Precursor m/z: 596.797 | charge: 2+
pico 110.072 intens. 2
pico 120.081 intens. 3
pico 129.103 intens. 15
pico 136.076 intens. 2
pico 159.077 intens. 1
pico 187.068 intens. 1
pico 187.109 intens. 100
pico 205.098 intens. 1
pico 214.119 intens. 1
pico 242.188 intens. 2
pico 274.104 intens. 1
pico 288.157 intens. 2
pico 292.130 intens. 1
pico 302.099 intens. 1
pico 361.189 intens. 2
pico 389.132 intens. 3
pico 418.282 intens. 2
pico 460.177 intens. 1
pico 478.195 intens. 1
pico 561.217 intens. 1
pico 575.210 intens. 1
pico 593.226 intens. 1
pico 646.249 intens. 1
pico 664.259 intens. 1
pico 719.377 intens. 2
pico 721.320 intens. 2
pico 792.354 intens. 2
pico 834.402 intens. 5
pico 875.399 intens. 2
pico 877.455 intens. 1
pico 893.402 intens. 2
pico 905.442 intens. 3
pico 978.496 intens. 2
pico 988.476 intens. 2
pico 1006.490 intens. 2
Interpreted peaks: y2 +PA at 187.11 | y3 +T at 288.16 | b2 +IK at 242.19 | b7 at 719.38 | b8 +D at 834.40 | b9 +A at 905.44 | b10 +T at 1006.49 | b10-H2O at 988.48 | a10 at 978.50 | internal-GF at 205.10 | internal-SGE at 274.10 | internal-GFS at 292.13 | internal-GED at 302.10 | internal-SGED at 389.13 | Imm-F at 120.08
Best candidate: IKGFSGEDATPA
Conf.: 85%
PTMs: none
Monoisotopic mass: 1191.5772 Da
Matched intensity: 75%
Neutral mass: 1191.579 Da
Order taken from the database: I1-K2, G3-E7, P11-A12

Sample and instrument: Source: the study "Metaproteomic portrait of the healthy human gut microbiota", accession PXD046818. Sample conditions: organism: human gut metagenome; material: feces; clinical group: healthy. The protein sample was treated with trypsin for digestion. Data were collected with HCD fragmentation on orbitrap.